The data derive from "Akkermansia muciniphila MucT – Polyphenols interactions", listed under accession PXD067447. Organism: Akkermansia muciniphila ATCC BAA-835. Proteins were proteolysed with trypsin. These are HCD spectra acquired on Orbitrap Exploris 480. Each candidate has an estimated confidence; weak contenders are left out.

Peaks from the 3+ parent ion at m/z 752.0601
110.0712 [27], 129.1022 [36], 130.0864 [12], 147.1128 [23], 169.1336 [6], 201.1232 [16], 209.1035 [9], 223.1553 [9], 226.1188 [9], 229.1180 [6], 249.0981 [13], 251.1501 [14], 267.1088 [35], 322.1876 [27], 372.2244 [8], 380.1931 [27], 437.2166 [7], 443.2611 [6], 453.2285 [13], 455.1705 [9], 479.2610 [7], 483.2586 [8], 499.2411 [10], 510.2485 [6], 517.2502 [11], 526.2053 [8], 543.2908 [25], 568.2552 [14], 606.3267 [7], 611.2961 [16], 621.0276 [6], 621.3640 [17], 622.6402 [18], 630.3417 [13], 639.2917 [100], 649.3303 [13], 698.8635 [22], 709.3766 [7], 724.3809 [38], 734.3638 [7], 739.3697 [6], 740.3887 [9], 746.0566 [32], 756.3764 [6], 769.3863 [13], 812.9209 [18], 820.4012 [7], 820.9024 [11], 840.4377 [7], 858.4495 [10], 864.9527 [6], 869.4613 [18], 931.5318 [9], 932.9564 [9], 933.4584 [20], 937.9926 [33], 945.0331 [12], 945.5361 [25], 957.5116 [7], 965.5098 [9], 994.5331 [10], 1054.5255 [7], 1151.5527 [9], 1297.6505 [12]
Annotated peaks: y1-H2O at 129.1022 | b2 at 267.1088 | y16++ at 937.9926 | p-H2O+++ at 746.0566 | Imm-H at 110.0712 | b3 at 380.1931 | y9++ at 543.2908 | y1 at 147.1128 | y12++ at 698.8635 | y14++ at 812.9209 | y15++ at 869.4613 | internal LD-CO at 201.1232 | internal HI at 251.1501 | b2-H2O at 249.0981 | b5 at 630.3417 | y11++ at 649.3303 | y1-NH3 at 130.0864 | y11 at 1297.6505 | b4 at 517.2502 | b7 at 858.4495 | y17++ at 994.5331 | b4-H2O at 499.2411 | internal HI-CO at 223.1553 | b8++ at 479.2610 | b8 at 957.5116 | b7-H2O at 840.4377 | b18++ at 1054.5255 | internal LD at 229.1180 | b13++ at 756.3764
Candidate: EHIHILDVPDGERAFYSKK
Probability: 50%
Alternative assignments: EHIHLLDVPDGERAFYSKK (prob. 50%)
Neutral mass: 2253.158 Da